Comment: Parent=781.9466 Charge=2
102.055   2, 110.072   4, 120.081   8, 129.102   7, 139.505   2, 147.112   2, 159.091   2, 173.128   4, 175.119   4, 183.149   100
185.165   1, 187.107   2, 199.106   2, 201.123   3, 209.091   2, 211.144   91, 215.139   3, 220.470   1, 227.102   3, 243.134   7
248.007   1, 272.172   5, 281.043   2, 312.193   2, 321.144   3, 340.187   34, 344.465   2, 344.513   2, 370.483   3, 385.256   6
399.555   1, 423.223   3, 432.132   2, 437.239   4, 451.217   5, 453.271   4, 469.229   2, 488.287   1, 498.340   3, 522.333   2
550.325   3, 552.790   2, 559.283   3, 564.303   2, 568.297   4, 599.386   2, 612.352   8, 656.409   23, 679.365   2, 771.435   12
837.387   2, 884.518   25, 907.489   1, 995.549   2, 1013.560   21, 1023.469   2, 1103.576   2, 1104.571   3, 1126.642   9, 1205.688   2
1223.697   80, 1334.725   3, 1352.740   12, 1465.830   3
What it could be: {"PLEPLEIDGTLLPR": "99%"}
Mods: none; Theoretical neutral mass: 1561.8716 Da; Intensity explained: 85%; Neutral mass: 1561.879 Da; Specificity: one end was not made by the enzyme; Order not shown by the fragments: none
Explained peaks:
ion	m/z
immonium E	102.055
y1	175.119
a2	183.149
internal EP-CO	199.106
internal EP-H2O	209.091
b2	211.144
internal TL	215.139
internal EP	227.102
internal LE	243.134
y2	272.172
a3	312.193
b3	340.187
y3	385.256
b4	437.239
internal LEPL	453.271
internal EPLE	469.229
y4	498.340
b5	550.325
internal PLEID	568.297
y5	599.386
y11²⁺	612.352
y6	656.409
b6	679.365
y7	771.435
y8	884.518
y9-H2O	995.549
y9	1013.560
y10	1126.642
y11-H2O	1205.688
y11	1223.697
y12-H2O	1334.725
y12	1352.740
y13	1465.830

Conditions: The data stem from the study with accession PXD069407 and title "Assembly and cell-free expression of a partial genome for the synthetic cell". Conditions of this sample: material: cell-free expression reaction (PURE system); time: 16 h at 37 °C; extract: tryptic digest. Protease used: trypsin. Spectrometer: Q Exactive.